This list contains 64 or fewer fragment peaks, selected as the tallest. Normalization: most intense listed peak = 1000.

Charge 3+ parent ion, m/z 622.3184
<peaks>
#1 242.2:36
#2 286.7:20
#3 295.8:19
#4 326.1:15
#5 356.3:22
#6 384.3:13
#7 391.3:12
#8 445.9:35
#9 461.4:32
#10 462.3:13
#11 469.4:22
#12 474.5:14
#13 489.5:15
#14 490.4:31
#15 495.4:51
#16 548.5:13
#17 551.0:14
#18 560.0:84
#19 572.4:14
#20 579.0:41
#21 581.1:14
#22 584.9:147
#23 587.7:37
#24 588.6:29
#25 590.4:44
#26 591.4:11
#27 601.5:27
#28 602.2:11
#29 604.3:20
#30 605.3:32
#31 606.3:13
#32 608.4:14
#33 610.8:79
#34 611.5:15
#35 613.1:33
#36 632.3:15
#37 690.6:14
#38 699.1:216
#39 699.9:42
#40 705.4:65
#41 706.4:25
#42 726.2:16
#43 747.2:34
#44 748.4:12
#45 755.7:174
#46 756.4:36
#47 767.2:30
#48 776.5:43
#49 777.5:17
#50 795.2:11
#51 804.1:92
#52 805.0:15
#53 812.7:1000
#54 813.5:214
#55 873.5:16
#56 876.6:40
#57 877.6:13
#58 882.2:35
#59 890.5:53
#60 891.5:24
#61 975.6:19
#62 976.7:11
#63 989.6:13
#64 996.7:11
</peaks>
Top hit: LKNLYDEVNADESAKR
Assignment confidence: almost certain
Modified residues: none
Elemental formula: C79H129N23O29
Mass error: +0.4 ppm
Bonds covered: 11 of 15
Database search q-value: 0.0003
Organism: Bacillus subtilis
Measured neutral mass: 1863.933 Da
Residues whose order the peaks leave open: Y5-D6, S13-R16
Interpreted peaks: 812.7 (y14++), 699.1 (y12++), 755.7 (y13++), 584.9 (y15+++), 560.0 (y10++), 705.4 (y6), 890.5 (y8), 495.4 (y9++), 590.4 (y5), 776.5 (y7), 242.2 (b2), 445.9 (y8++), 461.4 (y4), 706.4 (y6 13C), 891.5 (y8 13C), 469.4 (b4), 777.5 (y7 13C), 462.3 (y4 13C), 591.4 (y5 13C)

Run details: Origin (species): Bacillus subtilis subsp. subtilis str. 168. Recorded for this sample: strain: 168 trp+; material: cells (intracellular proteins); extract: Arg-C digest; method: LTQ Orbitrap Elite, CID. Fragmentation by CID. Fragments were measured at unit resolution, so match them within 0.5 m/z.